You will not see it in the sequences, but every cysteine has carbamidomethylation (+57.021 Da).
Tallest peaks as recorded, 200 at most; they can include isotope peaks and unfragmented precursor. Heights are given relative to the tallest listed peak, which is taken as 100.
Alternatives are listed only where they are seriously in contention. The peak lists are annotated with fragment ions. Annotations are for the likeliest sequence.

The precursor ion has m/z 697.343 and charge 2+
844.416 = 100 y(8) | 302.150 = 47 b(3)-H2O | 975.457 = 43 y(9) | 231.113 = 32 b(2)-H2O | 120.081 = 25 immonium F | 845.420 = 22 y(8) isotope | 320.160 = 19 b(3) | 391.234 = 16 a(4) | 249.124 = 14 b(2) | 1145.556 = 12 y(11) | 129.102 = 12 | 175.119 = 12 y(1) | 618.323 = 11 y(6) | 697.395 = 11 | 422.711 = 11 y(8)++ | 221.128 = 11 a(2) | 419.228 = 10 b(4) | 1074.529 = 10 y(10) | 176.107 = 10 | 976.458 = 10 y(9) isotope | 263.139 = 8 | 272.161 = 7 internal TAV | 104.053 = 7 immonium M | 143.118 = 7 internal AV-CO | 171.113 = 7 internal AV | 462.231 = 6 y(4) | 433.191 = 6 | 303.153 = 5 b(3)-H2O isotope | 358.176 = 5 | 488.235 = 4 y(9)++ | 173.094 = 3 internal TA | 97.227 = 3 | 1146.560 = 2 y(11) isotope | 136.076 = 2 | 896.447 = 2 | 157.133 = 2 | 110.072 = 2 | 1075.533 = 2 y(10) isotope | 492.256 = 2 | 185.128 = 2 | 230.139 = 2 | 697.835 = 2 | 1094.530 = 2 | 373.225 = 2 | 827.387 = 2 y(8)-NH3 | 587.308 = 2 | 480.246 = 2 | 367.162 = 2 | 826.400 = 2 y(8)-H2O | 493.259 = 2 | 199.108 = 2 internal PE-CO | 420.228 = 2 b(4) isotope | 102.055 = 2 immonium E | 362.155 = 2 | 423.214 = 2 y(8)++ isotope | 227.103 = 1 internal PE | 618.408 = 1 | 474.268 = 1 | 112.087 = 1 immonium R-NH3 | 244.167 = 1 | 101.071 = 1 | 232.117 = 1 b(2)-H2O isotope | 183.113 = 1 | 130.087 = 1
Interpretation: FTAVMPEGVTGER, 99%
Formula: C60H96N16O20S | Calculated monoisotopic mass: 1392.6708 Da | Intensity explained: 83% | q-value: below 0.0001 | Species: Myxococcus xanthus | Neutral mass: 1392.671 Da | Residues the ladder does not order: F1-T2, P6-E7, G8-V9, T10-E12

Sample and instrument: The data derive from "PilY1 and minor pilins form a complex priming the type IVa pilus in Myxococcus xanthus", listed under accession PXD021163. Sampled organism(s): Myxococcus xanthus DK 1622. The sample: strain: DK1622 derivative. Protein digestion was performed with trypsin. The mass spectrometer was Q Exactive.